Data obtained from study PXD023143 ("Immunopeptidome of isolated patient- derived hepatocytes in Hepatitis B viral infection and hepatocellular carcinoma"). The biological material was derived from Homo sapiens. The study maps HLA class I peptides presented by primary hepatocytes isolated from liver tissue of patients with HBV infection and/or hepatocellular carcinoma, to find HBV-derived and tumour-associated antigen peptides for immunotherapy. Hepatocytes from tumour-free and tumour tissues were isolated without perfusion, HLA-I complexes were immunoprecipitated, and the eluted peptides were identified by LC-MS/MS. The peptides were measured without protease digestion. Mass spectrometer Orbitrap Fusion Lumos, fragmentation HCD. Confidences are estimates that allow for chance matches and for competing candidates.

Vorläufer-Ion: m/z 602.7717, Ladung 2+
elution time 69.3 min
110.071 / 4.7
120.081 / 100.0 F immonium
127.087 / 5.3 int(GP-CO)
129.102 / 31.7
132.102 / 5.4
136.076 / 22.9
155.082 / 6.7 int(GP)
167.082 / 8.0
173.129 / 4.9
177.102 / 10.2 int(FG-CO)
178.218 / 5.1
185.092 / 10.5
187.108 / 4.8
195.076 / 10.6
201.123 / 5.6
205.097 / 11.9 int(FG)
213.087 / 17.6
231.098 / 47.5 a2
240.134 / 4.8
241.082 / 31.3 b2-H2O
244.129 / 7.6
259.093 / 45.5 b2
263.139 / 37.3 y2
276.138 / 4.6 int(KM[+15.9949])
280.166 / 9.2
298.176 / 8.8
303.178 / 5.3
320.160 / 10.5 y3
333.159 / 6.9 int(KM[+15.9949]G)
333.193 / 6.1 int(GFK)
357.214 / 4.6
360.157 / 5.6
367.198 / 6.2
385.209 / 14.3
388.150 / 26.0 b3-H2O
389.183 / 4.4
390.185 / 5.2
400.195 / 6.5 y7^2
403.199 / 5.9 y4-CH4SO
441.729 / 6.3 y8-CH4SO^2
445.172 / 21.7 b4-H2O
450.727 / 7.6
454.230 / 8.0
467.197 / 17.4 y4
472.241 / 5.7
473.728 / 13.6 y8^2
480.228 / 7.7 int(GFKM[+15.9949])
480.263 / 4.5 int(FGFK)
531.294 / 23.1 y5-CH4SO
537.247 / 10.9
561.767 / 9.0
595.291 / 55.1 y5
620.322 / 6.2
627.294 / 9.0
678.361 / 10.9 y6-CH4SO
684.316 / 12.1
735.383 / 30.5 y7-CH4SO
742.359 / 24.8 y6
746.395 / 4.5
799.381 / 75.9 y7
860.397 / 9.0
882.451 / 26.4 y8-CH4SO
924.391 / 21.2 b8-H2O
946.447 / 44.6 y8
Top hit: EEFGFKM[+15.9949]GPF [near certain]
Modified residues: oxidation on M7 | Molecular formula: C57H77N11O16S | Intensity explained: 72% | Backbone bonds with an ion: 7 of 9 | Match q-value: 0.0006 | Protein: Peroxisomal bifunctional enzyme (EHHADH, Q08426) | Protein positions: 510-519 | Protein's organism: Homo sapiens | Precursor neutral mass: 1203.529 Da | Order not fixed by the main ion series: P9-F10